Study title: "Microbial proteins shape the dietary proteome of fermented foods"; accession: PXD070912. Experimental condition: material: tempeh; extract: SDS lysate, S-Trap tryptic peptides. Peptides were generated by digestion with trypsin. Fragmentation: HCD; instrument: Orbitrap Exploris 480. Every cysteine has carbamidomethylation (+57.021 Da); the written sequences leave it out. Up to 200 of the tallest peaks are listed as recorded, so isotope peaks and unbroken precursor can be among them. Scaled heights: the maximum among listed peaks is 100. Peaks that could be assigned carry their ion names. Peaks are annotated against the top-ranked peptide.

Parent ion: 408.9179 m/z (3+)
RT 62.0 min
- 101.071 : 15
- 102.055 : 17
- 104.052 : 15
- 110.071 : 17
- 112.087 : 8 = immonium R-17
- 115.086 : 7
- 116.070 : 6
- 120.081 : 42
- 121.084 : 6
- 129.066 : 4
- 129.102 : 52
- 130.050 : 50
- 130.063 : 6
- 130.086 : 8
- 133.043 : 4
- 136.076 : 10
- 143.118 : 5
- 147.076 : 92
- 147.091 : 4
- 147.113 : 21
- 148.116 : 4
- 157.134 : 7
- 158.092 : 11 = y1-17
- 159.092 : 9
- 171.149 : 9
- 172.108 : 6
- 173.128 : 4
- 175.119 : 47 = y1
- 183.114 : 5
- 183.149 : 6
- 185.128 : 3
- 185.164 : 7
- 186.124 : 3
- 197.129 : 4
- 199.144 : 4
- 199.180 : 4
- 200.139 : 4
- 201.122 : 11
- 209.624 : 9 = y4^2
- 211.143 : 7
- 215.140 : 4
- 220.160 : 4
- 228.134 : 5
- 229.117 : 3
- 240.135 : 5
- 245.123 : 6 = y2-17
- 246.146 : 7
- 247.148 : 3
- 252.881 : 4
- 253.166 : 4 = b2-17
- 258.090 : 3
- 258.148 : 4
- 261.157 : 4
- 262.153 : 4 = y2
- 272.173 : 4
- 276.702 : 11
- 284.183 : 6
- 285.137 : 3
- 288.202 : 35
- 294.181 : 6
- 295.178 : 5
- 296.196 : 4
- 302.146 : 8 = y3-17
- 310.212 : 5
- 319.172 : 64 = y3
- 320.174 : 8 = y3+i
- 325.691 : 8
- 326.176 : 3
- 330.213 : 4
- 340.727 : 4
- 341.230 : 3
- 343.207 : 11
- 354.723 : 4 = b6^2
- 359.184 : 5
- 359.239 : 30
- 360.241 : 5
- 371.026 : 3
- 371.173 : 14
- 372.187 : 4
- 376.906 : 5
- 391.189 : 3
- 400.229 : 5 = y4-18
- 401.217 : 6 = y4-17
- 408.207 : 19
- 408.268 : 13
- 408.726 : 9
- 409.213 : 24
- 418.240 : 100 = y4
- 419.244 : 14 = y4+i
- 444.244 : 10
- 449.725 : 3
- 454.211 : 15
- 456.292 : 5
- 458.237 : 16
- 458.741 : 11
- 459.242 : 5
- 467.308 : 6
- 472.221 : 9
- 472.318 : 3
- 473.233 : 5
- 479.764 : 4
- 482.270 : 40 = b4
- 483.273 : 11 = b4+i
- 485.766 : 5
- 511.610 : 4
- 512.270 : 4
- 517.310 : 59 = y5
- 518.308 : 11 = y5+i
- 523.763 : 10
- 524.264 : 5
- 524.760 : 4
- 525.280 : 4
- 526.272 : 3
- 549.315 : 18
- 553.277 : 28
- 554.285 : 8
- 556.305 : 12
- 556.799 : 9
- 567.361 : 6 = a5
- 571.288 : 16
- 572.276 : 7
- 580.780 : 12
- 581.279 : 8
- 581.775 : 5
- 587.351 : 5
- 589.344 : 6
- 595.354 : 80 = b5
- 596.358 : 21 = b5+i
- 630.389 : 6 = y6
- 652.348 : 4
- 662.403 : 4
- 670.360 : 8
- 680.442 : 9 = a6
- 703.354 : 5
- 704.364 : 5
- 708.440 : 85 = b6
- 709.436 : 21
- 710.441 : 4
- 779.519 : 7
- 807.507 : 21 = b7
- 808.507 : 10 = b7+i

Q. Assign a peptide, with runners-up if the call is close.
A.
- LRPDLLVVGSR	secure

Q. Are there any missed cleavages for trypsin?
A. No, none.

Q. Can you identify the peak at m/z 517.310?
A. m/z 517.310 corresponds to y5, i.e. the last 5 residues (VVGSR), charge 1+.

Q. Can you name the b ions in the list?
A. b4, b5, b6 and b7.